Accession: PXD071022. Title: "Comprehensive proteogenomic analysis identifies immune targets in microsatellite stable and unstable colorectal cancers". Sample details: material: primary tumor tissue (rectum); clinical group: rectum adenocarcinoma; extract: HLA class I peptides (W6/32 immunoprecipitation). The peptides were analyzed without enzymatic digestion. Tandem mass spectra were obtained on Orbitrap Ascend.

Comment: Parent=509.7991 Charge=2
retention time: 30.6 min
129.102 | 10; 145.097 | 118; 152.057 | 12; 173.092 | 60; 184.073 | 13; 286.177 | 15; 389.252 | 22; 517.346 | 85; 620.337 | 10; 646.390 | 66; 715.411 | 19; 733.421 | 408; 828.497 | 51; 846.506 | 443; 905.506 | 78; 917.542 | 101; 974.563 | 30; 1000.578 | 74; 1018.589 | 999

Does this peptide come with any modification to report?
The answer is no.

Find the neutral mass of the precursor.
The value is 1017.584 Da, the product of (m/z − 1.00728) and 2.

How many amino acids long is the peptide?
Number of residues: 9.

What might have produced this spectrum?
TALSEKRTL - confident

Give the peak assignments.
145.097,a2
173.092,b2
286.177,b3
389.252,y3
517.346,y4
646.390,y5
715.411,y6-H2O
733.421,y6
828.497,y7-H2O
846.506,y7
917.542,y8
1018.589,prec

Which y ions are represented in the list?
y3, y4, y5, y6, y7 and y8.